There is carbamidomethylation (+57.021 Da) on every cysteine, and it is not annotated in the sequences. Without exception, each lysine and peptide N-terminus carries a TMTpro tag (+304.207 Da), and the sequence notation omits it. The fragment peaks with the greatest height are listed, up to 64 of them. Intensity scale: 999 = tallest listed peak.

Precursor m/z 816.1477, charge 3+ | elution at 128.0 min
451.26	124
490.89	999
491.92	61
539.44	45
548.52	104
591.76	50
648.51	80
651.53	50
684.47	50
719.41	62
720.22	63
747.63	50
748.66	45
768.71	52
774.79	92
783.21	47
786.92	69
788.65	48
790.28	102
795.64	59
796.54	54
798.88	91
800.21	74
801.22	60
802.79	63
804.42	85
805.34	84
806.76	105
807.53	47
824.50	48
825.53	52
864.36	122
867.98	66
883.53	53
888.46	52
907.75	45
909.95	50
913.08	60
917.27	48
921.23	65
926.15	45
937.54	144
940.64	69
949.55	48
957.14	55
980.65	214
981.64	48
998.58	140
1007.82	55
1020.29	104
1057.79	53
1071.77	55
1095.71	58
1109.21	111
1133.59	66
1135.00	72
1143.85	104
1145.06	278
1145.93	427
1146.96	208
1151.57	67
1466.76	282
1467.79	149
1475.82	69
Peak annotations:
y3(2+): 490.89
b11: 1466.76
y3: 980.65
b11+i: 1467.79
b6: 937.54
y1: 451.26
y10(2+): 864.36
y4(2+): 548.52
b5: 790.28
y6(2+): 648.51
b8: 1151.57
b8-18: 1133.59
b4: 719.41
y4: 1095.71
y2: 883.53
y3+i: 981.64
Proposed sequence: EVGEAFTILSDPKK
Certainty: very high, 99%
Mods: only the fixed ones | Chemical formula: C93[13C]21H187N19[15N]6O32 | Calculated mass: 2445.4301 Da | Matched intensity: 41% | From protein: DnaJ homolog subfamily C member 7 (DNAJC7, Q99615) | Taxon: Homo sapiens | Neutral mass: 2445.421 Da | Residues whose order the peaks leave open: E1-E4, T7-I8, L9-S10

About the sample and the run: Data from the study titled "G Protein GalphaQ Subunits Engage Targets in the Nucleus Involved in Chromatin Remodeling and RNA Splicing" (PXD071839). The biological material was derived from Homo sapiens. Proximity labeling screen to identify signaling partners of the G protein alpha subunit Galphaq in HEK293A cells using TurboID fused to wild-type or constitutively active (Q209L) Galphaq, with a plasma membrane-targeted TurboID-CaaX as a non-specific control, each in triplicate. Biotinylated proteins were captured by streptavidin and quantified by TMT10plex multiplexed LC-MS/MS. Experimental condition: strain: HEK293A; material: cells; extract: streptavidin pulldown of biotinylated proteins; multiplexed conditions: Galphaq(Q209L)-TurboID, Galphaq(wild type)-TurboID, TurboID-CaaX control. For digestion, trypsin was used. Fragmentation was carried out by CID, with Orbitrap Fusion as the instrument. Fragment m/z values are accurate only to about 0.5.